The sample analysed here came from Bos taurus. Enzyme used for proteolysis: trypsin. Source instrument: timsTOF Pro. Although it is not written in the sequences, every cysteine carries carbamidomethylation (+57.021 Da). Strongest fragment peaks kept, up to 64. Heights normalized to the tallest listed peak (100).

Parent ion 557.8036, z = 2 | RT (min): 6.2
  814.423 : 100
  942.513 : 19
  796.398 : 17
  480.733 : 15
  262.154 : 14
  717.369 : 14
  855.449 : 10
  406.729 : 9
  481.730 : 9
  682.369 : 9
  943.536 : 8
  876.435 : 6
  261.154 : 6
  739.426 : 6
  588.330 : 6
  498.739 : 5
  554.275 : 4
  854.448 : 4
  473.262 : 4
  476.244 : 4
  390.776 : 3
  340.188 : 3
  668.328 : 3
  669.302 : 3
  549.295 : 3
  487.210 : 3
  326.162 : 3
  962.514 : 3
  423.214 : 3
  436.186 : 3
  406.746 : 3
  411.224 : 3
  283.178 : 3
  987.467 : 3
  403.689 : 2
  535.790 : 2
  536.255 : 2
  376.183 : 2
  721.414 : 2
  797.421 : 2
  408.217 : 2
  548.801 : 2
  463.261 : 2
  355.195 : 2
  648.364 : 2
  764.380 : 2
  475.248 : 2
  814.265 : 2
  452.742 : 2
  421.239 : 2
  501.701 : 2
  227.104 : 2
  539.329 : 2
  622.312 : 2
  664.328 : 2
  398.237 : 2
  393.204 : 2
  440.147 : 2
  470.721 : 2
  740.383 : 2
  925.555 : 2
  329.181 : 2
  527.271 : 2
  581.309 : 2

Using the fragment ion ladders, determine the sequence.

The precursor sits at m/z 557.8036 with charge 2+, so the neutral mass is 1113.593 Da.

Starting from water plus a proton (19.018), the y series reads from the C-terminus:
y2 261.154: +242.136 = maybe E + L/I, or K + N; order not shown
y3 376.183: +115.029 = D
y4 475.248: +99.065 = V
y5 588.330: +113.082 = L/I
y6 717.369: +129.039 = E
y7 814.423: +97.054 = P
y8 942.513: +128.090 = K
The whole peptide (MH+) lies 172.09 above the last y ion, matching maybe A + T; order not shown

b series, read from the N-terminus, beginning at a proton (1.007):
b ion 398.237: +397.230 = a stretch of undetermined residues
b ion 527.271: +129.034 = E
b ion 739.426: +212.155 = maybe L/I + V; order not shown
b ion 854.448: +115.022 = D
The gap from the last b ion to the whole peptide (MH+, less water) is 242.14, which corresponds to maybe E + L/I, or K + N; order not shown

Sequence with mass gaps: <172.09>KPELVD<242.136>. Leu and Ile weigh the same, so both are written L.

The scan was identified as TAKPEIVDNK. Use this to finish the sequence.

TA accounts for the 172.09 gap (calc. 172.085).
NK accounts for the 242.136 gap (calc. 242.138).
Calculated mass 1113.603 Da; observed 1113.593 Da.

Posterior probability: 99%
Peak identities: 814.423 y7; 942.513 y8; 796.398 y7-H2O; 717.369 y6; 261.154 y2; 739.426 b7; 588.330 y5; 554.275 PEIVD internal; 854.448 b8; 476.244 b9-NH3^2; 549.295 parent-NH3^2; 283.178 b3-H2O; 376.183 y3; 721.414 b7-H2O; 548.801 parent-H2O^2; 355.195 KPE internal; 475.248 y4; 398.237 b4; 527.271 b5